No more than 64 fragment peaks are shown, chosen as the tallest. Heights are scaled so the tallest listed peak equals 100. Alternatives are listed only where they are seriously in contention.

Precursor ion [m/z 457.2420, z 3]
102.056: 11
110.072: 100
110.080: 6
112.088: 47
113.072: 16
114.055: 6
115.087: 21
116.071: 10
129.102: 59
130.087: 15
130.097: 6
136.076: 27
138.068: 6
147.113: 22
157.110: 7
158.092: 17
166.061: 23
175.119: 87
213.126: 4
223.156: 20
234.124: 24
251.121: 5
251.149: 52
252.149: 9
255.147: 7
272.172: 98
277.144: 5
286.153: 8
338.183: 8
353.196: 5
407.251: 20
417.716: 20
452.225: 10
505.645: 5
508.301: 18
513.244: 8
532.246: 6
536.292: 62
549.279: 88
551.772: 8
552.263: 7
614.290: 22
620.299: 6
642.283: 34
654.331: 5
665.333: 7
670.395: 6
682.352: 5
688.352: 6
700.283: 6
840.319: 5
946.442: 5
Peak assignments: 175.119 is y1 +R; 338.183 is y2 +Y; 452.225 is y3 +N; 549.279 is y4 +P; 353.196 is y5++ +R; 417.716 is y6++ +E; 251.149 is b2 +LH; 407.251 is b3 +R; 536.292 is b4 +E; 665.333 is b5 +E; 157.110 is y1-H2O; 158.092 is y1-NH3; 532.246 is y4-NH3; 688.352 is y5-NH3; 946.442 is y7-NH3; 551.772 is y8-NH3++; 620.299 is y9-NH3++; 223.156 is a2; 508.301 is a4; 286.153 is internal RE; 102.056 is imm. E; 110.072 is imm. H; 112.088 is imm. R-NH3; 136.076 is imm. Y
Top hit: LHREERPNYR, 99%
Modifications: none
Formula: C58H92N22O17
Monoisotopic mass: 1368.7011 Da
Error: +2.3 ppm
Cleavages seen: 8 of 9
Source protein: Mucin-4 (MUC4, Q99102)
Location: 4549-4558
Species: Homo sapiens
Precursor neutral mass: 1368.704 Da
Residues the ladder does not order: L1-H2

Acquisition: The sample material stems from Homo sapiens. Sample conditions: material: cell line; strain: OVCAR5. The enzyme used for digestion was trypsin. Fragmentation technique: HCD.